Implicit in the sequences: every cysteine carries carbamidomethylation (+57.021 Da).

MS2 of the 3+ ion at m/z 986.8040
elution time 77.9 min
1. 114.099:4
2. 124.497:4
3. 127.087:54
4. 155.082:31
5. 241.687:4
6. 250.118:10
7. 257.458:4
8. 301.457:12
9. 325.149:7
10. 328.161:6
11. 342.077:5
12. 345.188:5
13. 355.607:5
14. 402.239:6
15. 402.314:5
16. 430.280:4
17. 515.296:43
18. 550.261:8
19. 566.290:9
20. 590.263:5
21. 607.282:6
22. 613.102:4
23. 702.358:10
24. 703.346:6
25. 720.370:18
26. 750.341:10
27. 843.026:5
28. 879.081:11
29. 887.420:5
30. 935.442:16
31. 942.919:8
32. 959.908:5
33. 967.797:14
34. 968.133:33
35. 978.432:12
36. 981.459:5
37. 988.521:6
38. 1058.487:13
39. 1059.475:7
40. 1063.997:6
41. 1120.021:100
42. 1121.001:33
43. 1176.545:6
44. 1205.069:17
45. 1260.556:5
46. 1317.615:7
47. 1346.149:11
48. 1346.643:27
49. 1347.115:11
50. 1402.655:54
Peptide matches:
1. GPP[Oxidation]GPQGLP[Oxidation]GLAGAAGEP[Oxidation]GRDGNP[Oxidation]GSDGLP[Oxidation]GR, probability 0.40
Observed mass: 2957.390 Da
Fragment annotation: 127.087 a2; 155.082 b2; 250.118 b3-18; 325.149 b4; 328.161 y3-17; 345.188 y3; 515.296 y5; 550.261 b6; 566.290 internal P[Oxidation]GPQGL; 590.263 b7-17; 607.282 b7; 702.358 b8-18; 703.346 b8-17; 720.370 b8; 750.341 y15^2; 887.420 y9; 935.442 y30^3; 942.919 y20^2; 967.797 y31^3; 968.133 y31^3 13C; 978.432 y21^2; 1058.487 y11; 1120.021 y24^2; 1176.545 y25^2; 1205.069 y26^2; 1317.615 y28^2; 1346.149 y29^2; 1346.643 y29^2 13C; 1402.655 y30^2

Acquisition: The specimen is from Sus scrofa domesticus. Digestion protease: trypsin. Setup: Q Exactive HF, HCD.